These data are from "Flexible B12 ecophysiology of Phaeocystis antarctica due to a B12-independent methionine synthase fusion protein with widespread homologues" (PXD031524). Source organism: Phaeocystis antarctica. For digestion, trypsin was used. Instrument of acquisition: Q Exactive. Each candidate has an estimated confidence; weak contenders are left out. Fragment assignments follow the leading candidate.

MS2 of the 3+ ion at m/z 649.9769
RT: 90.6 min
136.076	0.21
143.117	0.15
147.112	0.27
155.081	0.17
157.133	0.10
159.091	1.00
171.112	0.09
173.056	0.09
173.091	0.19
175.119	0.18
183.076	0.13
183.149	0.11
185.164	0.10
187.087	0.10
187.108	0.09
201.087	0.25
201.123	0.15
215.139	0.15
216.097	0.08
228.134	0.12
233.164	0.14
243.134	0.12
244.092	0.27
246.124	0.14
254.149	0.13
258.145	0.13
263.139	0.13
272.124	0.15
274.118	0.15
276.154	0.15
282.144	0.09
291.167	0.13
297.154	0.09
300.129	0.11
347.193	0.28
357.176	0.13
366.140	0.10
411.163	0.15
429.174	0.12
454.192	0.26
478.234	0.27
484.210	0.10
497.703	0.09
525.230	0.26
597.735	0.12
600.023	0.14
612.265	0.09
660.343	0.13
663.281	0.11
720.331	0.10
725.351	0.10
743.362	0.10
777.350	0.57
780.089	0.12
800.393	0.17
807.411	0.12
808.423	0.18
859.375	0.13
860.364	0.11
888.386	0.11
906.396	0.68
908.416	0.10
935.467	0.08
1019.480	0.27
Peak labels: 147.112 is y(1)+, 276.154 is y(2)+, 347.193 is y(3)+, 478.234 is y(4)+, 720.331 is y(6)+, 777.350 is y(7)+, 906.396 is y(8)+, 1019.480 is y(9)+, 201.087 is b(2)+, 743.362 is b(8)+, 258.145 is y(2)-H2O+, 888.386 is y(8)-H2O+, 183.076 is b(2)-H2O+, 282.144 is b(3)-H2O+, 454.192 is b(5)-H2O+, 525.230 is b(6)-H2O+, 725.351 is b(8)-H2O+, 173.091 is a(2)+, 143.117 is internal AV-CO, 171.112 is internal AV, 173.056 is internal DG, 201.123 is internal LS, 215.139 is internal LE-CO, 243.134 is internal LE, 244.092 is internal DGA, 246.124 is internal SW-CO, 272.124 is internal VDG, 274.118 is internal SW, 300.129 is internal GNQ, 357.176 is internal DGAL, 429.174 is internal EGNQ, 159.091 is immonium W
Likeliest peptide: EAVDGALSWLEGNQMAEK (confident, 99%)
PTMs: none; Chemical formula: C83H130N22O30S; Calculated monoisotopic mass: 1946.9044 Da; Precursor error: +2.3 ppm; Explained intensity: 64%; Backbone bonds with an ion: 10 of 17; From protein: Heat shock protein 70 (PANT1444_LOCUS8544, A0A7S0EID2); Residues: 73-90; Protein's organism: Phaeocystis antarctica; Precursor neutral mass: 1946.909 Da; Order not fixed by the main ion series: E1-A2, V3-S8, N13-Q14